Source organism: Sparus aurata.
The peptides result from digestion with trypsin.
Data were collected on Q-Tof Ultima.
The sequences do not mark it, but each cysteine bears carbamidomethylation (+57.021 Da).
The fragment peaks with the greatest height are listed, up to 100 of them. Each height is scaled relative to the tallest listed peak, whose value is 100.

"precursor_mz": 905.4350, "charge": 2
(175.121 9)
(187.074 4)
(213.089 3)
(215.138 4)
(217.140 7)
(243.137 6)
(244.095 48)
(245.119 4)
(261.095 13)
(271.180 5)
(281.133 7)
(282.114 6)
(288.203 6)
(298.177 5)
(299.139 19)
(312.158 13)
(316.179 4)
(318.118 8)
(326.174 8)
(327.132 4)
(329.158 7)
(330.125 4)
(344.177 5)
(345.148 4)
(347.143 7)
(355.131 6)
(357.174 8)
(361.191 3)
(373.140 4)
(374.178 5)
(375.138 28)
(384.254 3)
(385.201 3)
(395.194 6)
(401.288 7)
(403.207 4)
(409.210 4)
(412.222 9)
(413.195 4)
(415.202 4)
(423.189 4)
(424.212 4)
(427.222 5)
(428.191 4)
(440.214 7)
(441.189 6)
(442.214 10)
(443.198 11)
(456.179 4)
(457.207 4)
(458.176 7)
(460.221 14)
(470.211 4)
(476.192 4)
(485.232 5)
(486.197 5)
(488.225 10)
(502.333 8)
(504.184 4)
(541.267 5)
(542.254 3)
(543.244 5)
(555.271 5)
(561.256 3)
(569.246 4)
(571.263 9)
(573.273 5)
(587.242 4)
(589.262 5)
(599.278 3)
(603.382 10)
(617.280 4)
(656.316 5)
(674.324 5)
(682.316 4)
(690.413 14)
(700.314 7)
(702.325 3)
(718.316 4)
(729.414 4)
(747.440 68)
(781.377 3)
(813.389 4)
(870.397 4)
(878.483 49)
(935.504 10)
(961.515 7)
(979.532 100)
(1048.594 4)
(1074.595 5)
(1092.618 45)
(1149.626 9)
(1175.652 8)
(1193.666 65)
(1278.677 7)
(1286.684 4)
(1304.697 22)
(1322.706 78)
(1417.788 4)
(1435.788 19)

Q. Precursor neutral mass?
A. Subtract 1.00728 from the m/z and multiply the result by 2: 1808.855 Da.

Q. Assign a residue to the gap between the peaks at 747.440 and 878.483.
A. The gap equals 131.043 and corresponds to methionine (M), which has a residue mass of 131.040.

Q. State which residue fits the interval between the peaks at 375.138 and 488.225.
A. Observed 113.087, residue mass 113.084, matched to leucine or isoleucine (L/I).

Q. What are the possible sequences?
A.
1) GGEMIETLTMGSTTLIR: 99%

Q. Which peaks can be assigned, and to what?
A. 979.532 is y9, 1322.706 is y12, 747.440 is y7, 1193.666 is y11, 878.483 is y8, 244.095 is b3, 1092.618 is y10, 375.138 is b4, 1304.697 is y12-H2O, 1435.788 is y13, 690.413 is y6, 603.382 is y5, 488.225 is b5, 175.121 is y1, 502.333 is y4, 1175.652 is y11-H2O, 347.143 is a4, 700.314 is b7-H2O, 961.515 is y9-H2O, 401.288 is y3, 243.137 is internal IE, 288.203 is y2, 374.178 is internal EMI, 271.180 is y2-NH3, 1074.595 is y10-H2O, 1417.788 is y13-H2O, 470.211 is b5-H2O, 718.316 is b7, 187.074 is internal GE, 403.207 is internal LTMG, 813.389 is b8-H2O

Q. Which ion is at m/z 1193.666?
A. m/z 1193.666: y11, the last 11 residues (TLTMGSTTLIR), charge 1+.

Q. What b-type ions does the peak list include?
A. b3, b4, b5 and b7.

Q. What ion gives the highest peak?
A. Peak at m/z 979.532, assigned y9: the last 9 residues (TMGSTTLIR), charge 1+.

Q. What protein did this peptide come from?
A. Fatty acid-binding protein, liver-type (Q4QY75), residues 105 to 121.